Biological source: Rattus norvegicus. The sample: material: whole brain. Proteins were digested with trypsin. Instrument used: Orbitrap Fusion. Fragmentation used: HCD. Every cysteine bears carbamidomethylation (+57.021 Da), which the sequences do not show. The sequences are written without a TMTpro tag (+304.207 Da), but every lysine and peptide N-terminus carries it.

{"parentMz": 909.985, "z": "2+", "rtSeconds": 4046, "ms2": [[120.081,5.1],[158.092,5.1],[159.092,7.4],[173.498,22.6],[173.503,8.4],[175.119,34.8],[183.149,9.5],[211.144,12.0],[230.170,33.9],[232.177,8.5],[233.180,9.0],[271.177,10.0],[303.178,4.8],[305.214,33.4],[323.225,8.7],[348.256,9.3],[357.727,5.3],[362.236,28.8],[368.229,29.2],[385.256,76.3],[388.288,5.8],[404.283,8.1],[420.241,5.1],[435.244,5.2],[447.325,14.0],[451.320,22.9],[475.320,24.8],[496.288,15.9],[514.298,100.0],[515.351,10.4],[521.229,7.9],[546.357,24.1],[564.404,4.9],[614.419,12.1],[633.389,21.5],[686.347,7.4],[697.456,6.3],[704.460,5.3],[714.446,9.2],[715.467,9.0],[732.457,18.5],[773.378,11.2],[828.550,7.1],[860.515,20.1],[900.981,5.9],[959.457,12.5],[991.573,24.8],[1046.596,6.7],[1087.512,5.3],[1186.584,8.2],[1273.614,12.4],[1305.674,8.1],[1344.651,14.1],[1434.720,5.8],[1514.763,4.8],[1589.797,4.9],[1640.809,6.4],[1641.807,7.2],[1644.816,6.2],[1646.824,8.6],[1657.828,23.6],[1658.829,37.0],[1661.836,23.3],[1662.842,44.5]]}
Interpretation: GLASVQWSGDEPLR [confident]
Modifications: only the fixed ones
Calculated mass: 1817.9597 Da
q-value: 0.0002
Marked peaks:
514.298 y4
385.256 y3
175.119 y1
305.214 intact tag
368.229 y3-17
362.236 b1
475.320 b2
546.357 b3
633.389 b4
860.515 b6
732.457 b5
496.288 y4-18
1344.651 y12
447.325 a2
959.457 y8
1273.614 y11
211.144 int. PL
773.378 y7
271.177 y2-17
183.149 int. PL-28
714.446 b5-18
1186.584 y10
1305.674 b10
686.347 y6
159.092 imm W
1046.596 b7
900.981 p-18^2
1434.720 b11
1087.512 y9
704.460 a5
158.092 y1-17